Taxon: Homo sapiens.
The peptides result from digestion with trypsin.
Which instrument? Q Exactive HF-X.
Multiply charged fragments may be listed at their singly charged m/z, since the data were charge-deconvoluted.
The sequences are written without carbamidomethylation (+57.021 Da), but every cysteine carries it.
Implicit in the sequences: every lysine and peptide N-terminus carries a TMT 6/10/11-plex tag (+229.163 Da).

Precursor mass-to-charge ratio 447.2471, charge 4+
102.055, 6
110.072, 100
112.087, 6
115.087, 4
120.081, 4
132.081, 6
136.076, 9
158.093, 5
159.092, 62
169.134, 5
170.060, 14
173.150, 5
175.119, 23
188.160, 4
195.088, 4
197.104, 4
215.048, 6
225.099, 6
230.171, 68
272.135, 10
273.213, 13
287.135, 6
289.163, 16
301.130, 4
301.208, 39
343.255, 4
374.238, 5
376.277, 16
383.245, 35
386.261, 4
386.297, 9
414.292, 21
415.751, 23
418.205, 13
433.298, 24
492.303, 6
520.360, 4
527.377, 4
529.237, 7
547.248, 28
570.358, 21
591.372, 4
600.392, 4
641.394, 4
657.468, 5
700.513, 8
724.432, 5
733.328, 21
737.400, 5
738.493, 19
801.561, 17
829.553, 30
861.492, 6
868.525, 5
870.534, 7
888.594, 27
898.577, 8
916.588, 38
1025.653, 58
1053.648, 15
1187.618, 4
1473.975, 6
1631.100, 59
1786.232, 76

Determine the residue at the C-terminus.
R = arginine.

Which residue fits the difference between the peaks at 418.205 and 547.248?
A difference of 129.043 is observed; it matches glutamate (E), residue mass 129.043.

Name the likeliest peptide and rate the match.
LKESHWEENR (0.99)

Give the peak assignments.
110.072 [H immonium], 230.171 [tag ion], 159.092 [W immonium], 1025.653 [a5], 916.588 [b4], 829.553 [b3], 547.248 [y4], 888.594 [a4], 175.119 [y1], 733.328 [y5], 801.561 [a3], 289.163 [y2], 1053.648 [b5], 418.205 [y3], 272.135 [y2-NH3], 700.513 [b2], 898.577 [b4-H2O], 529.237 [y4-H2O], 102.055 [E immonium], 112.087 [R-NH3 immonium], 158.093 [y1-NH3], 343.255 [b1]

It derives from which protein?
Protein SCAF11 (SCAF11, Q99590), residues 1042 to 1051.

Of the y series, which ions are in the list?
y1, y2, y3, y4 and y5.

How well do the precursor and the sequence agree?
The calculated value is m/z 447.2467, and the resulting error is +1.0 ppm.

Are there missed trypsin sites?
1 in total, after K2.